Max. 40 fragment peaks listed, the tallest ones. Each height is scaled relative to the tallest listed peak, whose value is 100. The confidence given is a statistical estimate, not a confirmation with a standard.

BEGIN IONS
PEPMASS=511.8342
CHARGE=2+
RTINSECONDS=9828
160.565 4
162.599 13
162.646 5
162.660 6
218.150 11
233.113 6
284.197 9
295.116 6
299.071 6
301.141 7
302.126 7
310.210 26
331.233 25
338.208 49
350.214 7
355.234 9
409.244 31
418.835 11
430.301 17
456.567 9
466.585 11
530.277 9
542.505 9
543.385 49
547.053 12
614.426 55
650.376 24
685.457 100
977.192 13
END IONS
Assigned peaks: 218.150 is y2, 284.197 is internal AIV, 310.210 is a3, 331.233 is y3, 338.208 is b3, 355.234 is internal AAIV, 409.244 is b4, 430.301 is y4, 543.385 is y5, 614.426 is y6, 685.457 is y7
Best candidate: [Gln->pyro-Glu]-QLIAAIVLAK
ID confidence: 0.99
Alternatives: none
Modifications: cyclisation to pyroglutamate on the N-terminus
Molecular formula: C49H87N11O12
Calculated monoisotopic mass: 1021.6536 Da
Error: +0.3 ppm
Intensity explained: 70%
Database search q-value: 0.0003
Observed mass: 1021.654 Da
Residues whose order the peaks leave open: Q1-I3, A9-K10

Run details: Organism of origin: Carassius carassius. Sample conditions: material: brain; extract: phosphopeptides (TiO2 enrichment). The digestion used trypsin. Mass spectrometer: Q Exactive.